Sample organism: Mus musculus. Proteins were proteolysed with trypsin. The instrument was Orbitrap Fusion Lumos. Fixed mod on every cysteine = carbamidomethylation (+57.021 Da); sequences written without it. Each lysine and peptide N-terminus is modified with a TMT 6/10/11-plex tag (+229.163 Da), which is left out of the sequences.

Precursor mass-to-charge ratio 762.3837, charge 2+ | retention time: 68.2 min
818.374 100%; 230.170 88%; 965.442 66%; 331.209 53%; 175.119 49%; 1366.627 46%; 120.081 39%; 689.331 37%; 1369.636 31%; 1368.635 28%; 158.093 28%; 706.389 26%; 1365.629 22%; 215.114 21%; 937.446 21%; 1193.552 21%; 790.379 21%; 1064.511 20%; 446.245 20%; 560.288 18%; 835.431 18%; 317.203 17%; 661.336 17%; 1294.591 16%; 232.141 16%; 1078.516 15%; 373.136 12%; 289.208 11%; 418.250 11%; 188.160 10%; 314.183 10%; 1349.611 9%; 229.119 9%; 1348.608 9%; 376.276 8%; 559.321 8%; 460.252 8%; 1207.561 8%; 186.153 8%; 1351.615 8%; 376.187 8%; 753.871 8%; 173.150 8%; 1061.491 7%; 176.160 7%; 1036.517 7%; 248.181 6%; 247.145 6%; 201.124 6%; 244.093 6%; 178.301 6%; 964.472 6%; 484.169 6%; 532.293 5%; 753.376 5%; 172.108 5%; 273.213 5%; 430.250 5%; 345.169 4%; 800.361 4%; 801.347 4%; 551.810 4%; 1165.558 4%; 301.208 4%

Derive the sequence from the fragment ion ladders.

With a charge of 2+, the precursor at m/z 762.3837 amounts to 1522.753 Da as a neutral molecule.

y ladder, read from the C-terminal end, beginning with water plus a proton (19.018):
y1 175.119: +156.101 = R
y2 232.141: +57.022 = G
y3 331.209: +99.068 = V
y4 460.252: +129.043 = E
y5 559.321: +99.069 = V
y6 706.389: +147.068 = F
y7 835.431: +129.042 = E
y8 964.472: +129.041 = E
y9 1078.516: +114.044 = N
y10 1207.561: +129.045 = E
Remaining mass between the last y ion and MH+: 316.20 = S with the terminal +229.16

Here is the b series, read from the N-terminus and starting from a proton (1.007):
b1 317.203: +316.196 = S with the terminal +229.16
b2 446.245: +129.042 = E
b3 560.288: +114.043 = N
b4 689.331: +129.043 = E
b5 818.374: +129.043 = E
b6 965.442: +147.068 = F
b7 1064.511: +99.069 = V
b8 1193.552: +129.041 = E
Last b ion to MH+ minus water: 312.20 = perhaps R + R

The peptide SENEEFVEVGR is the match, with a theoretical mass of 1522.747 Da.

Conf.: 99%
Peak annotations:
Imm-F	120.08
y1-NH3	158.09
y1	175.12
internal VE-CO	201.12
y2-NH3	215.11
internal VE	229.12
tag ion	230.17
y2	232.14
internal EN	244.09
internal FV	247.15
a1	289.21
y3-NH3	314.18
b1	317.20
y3	331.21
internal ENE	373.14
internal EFV	376.19
a2	418.25
b2	446.25
y4	460.25
a3	532.29
y5	559.32
b3	560.29
a4	661.34
b4	689.33
y6	706.39
p-H2O²⁺	753.38
p-NH3²⁺	753.87
a5	790.38
b5-H2O	800.36
b5-NH3	801.35
b5	818.37
y7	835.43
a6	937.45
y8	964.47
b6	965.44
a7	1036.52
y9-NH3	1061.49
b7	1064.51
y9	1078.52
a8	1165.56
b8	1193.55
y10	1207.56